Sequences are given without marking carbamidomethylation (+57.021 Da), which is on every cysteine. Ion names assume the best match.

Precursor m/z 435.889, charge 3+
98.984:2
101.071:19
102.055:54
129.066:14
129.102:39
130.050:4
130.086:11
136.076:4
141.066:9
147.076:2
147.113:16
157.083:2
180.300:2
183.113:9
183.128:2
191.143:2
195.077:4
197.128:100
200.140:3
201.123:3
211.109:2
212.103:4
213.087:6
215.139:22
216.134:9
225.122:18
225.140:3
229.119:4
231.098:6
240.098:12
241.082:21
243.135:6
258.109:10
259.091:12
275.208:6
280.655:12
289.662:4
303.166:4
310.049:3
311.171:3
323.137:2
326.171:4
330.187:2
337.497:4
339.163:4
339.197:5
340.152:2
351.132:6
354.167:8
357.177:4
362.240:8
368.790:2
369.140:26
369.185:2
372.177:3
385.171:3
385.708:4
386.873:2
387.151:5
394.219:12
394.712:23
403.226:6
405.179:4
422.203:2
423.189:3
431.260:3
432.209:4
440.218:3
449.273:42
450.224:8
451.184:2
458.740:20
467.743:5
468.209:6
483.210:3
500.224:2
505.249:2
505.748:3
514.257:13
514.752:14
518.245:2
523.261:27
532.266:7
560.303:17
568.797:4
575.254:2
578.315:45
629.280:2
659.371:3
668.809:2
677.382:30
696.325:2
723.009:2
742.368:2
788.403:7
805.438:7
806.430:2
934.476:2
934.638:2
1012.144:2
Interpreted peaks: 147.113 = y1+ +K; 275.208 = y2+ +K; 362.240 = y3+ +S; 449.273 = y4+ +S; 225.140 = y4++; 578.315 = y5+ +E; 289.662 = y5++; 677.382 = y6+ +V; 339.197 = y6++; 805.438 = y7+ +Q; 403.226 = y7++; 934.476 = y8+ +E; 467.743 = y8++; 532.266 = y9++ +E; 243.135 = b2+ +EL; 372.177 = b3+ +E; 629.280 = b5+ +EQ; 129.102 = y1-H2O+; 130.086 = y1-NH3+; 431.260 = y4-H2O+; 216.134 = y4-H2O++; 560.303 = y5-H2O+; 280.655 = y5-H2O++; 659.371 = y6-H2O+; 330.187 = y6-H2O++; 394.219 = y7-H2O++; 394.712 = y7-NH3++; 458.740 = y8-H2O++; 523.261 = y9-H2O++; 225.122 = b2-H2O+; 354.167 = b3-H2O+; 483.210 = b4-H2O+; 102.055 = a1+; 215.139 = a2+; 201.123 = internal VE-CO; 211.109 = internal VE-H2O; 229.119 = internal VE; 231.098 = internal EE-CO; 240.098 = internal EQ-H2O; 241.082 = internal EE-H2O; 258.109 = internal EQ; 259.091 = internal EE; 303.166 = internal SSK; 357.177 = internal EQV; 369.140 = internal EEQ-H2O; 387.151 = internal EEQ; 432.209 = internal ESSK; 101.071 = immonium Q
Assignment: ELEEQVESSKK
Match confidence: very high, 99%
Mods: none; Formula: C54H92N14O23; Bond coverage: 9 of 10; Precursor neutral mass: 1304.645 Da; Order not shown by the fragments: E1-L2

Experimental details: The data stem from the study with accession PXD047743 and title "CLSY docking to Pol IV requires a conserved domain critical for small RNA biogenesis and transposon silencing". The sample was prepared from Arabidopsis thaliana. Sample details: material: flowers, immunoprecipitated. Proteolysis was carried out with trypsin. Data acquired on Q Exactive.